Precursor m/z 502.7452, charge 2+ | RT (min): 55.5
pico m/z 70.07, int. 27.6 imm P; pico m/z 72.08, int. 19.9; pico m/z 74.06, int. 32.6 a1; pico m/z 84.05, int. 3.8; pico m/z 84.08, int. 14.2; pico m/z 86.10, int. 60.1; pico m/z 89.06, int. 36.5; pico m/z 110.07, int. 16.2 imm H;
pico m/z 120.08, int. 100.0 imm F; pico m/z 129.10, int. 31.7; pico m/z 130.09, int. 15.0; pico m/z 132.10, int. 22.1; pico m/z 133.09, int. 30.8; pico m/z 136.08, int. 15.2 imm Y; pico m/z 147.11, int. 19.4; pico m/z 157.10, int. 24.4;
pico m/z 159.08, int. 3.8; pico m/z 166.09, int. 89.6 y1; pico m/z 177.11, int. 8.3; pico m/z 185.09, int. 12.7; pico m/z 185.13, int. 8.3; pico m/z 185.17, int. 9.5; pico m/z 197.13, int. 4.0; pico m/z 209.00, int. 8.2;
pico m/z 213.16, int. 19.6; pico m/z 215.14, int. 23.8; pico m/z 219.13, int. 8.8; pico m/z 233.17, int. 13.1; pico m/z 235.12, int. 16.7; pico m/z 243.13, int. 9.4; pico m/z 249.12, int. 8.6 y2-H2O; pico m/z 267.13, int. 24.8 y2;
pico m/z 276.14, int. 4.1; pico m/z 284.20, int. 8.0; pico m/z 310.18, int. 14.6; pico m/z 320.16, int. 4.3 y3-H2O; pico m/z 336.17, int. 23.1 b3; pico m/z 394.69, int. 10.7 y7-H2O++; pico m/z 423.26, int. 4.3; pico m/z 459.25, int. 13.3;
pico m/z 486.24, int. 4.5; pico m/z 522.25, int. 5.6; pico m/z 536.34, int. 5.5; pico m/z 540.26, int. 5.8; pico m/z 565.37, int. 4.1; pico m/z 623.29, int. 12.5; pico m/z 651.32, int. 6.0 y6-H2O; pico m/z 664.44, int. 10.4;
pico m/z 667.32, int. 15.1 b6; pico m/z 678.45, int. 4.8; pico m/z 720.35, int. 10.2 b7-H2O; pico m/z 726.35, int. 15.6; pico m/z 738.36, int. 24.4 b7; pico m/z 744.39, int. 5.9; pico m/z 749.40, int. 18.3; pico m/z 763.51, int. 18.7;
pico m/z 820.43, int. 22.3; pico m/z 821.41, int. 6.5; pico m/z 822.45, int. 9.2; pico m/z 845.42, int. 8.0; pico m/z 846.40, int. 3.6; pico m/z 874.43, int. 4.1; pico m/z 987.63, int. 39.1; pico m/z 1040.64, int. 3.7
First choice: TPHPAYATF [99%]
Mods: none | Molecular formula: C48H65N11O13 | Calculated monoisotopic mass: 1003.4763 Da | Error: -0.5 ppm | Backbone bonds with an ion: 4 of 8 | Observed mass: 1003.476 Da

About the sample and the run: Source organism: Homo sapiens. Sample conditions: material: lung tumor tissue; clinical group: non-small cell lung carcinoma; extract: MHC class I immunoprecipitation (W6/32), eluted peptides. The peptides were not produced by a protease digestion step. Spectra were acquired on orbitrap.